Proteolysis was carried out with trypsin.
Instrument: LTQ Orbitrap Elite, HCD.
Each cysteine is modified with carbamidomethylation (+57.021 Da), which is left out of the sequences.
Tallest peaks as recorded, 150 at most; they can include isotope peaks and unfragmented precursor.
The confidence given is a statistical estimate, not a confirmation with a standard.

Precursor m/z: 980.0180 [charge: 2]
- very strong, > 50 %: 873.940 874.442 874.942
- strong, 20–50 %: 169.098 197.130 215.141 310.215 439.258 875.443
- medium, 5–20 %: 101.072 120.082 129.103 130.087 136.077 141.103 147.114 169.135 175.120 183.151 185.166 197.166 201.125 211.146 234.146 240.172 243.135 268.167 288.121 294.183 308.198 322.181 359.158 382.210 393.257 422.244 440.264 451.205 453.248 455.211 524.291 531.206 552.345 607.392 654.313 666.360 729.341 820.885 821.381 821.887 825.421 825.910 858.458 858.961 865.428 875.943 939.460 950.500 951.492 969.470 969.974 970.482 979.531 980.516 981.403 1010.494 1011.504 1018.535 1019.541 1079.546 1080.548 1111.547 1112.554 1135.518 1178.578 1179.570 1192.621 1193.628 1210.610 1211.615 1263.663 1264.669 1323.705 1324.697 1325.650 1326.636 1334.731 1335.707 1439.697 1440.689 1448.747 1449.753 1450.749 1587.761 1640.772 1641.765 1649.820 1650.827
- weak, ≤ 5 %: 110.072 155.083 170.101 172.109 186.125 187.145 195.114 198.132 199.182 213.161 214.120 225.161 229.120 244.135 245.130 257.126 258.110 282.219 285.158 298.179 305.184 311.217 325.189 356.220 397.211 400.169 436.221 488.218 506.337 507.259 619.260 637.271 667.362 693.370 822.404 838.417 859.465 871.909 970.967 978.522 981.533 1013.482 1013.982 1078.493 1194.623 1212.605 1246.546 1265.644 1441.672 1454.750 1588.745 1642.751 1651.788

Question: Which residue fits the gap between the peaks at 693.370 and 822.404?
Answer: The difference is 129.034, which corresponds to glutamate (E), residue mass 129.043.

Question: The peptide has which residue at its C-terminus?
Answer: Arginine [R].

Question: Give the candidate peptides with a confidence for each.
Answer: IVPPLNFCPVENQLYR [high, 99%]

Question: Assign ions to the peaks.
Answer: 175.120 -> y1+ +R, 693.370 -> y5+, 822.404 -> y6+ +E, 1018.535 -> y8+ +PV, 1178.578 -> y9+ +C, 1325.650 -> y10+ +F, 1439.697 -> y11+ +N, 1649.820 -> y13+ +PL, 825.421 -> y13++, 873.940 -> y14++ +P, 213.161 -> b2+ +IV, 310.215 -> b3+ +P, 654.313 -> y10-H2O++, 865.428 -> y14-NH3++, 185.166 -> a2+, 282.219 -> a3+, 294.183 -> internal-VPP, 308.198 -> internal-PPL, 325.189 -> internal-PLN, 422.244 -> internal-PPLN, 729.341 -> internal-PPLNFC, 101.072 -> imm(Q), 120.082 -> imm(F), 136.077 -> imm(Y), 311.217 -> b3+ M+1, 874.442 -> y14++ M+1, 874.942 -> y14++ M+2, 875.443 -> y14++ M+3, 1019.541 -> y8+ M+1, 1440.689 -> y11+ M+1, 1650.827 -> y13+ M+1

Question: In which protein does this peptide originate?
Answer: Putative tyrosine-protein phosphatase OCA1 (OCA1, Q59XY9), residues 40 to 55.